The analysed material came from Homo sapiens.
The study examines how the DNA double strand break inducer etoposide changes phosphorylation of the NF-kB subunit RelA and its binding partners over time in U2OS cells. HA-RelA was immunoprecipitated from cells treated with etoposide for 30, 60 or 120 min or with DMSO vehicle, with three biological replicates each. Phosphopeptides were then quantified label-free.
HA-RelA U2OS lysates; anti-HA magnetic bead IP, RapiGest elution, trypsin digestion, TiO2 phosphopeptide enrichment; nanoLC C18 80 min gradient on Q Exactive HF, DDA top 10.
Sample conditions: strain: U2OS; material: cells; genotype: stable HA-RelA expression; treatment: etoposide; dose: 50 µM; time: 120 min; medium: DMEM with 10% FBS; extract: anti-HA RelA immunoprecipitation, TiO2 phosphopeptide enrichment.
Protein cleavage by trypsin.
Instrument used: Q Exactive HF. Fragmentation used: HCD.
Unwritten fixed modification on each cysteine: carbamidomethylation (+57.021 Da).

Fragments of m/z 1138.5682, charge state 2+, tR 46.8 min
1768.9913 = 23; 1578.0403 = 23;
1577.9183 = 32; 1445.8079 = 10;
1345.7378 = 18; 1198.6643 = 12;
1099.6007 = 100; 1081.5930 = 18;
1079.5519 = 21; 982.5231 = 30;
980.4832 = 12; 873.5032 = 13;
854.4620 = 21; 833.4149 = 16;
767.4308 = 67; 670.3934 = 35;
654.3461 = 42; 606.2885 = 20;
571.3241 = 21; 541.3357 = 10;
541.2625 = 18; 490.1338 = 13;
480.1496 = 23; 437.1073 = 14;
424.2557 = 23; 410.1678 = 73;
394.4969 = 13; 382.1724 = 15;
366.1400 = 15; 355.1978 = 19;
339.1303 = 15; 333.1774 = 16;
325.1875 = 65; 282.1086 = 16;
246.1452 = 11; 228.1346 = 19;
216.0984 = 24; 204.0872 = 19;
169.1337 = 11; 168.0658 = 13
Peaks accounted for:
246.1452  y2
333.1774  y3
873.5032  y8
1099.6007  y10
1198.6643  y11
1345.7378  y12
1768.9913  y16
437.1073  b4
228.1346  y2-H2O
541.3357  y5-H2O
1081.5930  y10-H2O
282.1086  b3-H3PO4
339.1303  b4-H3PO4
410.1678  b5-H3PO4
490.1338  b5-H2O
606.2885  b7-H3PO4
833.4149  b9-H3PO4
980.4832  b10-H3PO4
1079.5519  b11-H3PO4
216.0984  int. SQ
325.1875  int. PVQ
355.1978  int. PEK
424.2557  int. PVQV
541.2625  int. PEKGE
571.3241  int. PVQVF
654.3461  int. PEKGEI
670.3934  int. PVQVFV
Candidates, best first: {"S(ph)PDGAPVQVFVPEKGEIISQV": "almost certain"}
Chemical formula: C99H159N24O35P
Calculated monoisotopic mass: 2275.1137 Da
Mass error: +3.6 ppm
Matched intensity: 70%
Bonds covered: 8 of 20
Protein match: Innate immunity activator protein (INAVA, Q3KP66)
Residues the ladder does not order: S1-G4, P6-V9, P12-E13, K14-I18, Q20-V21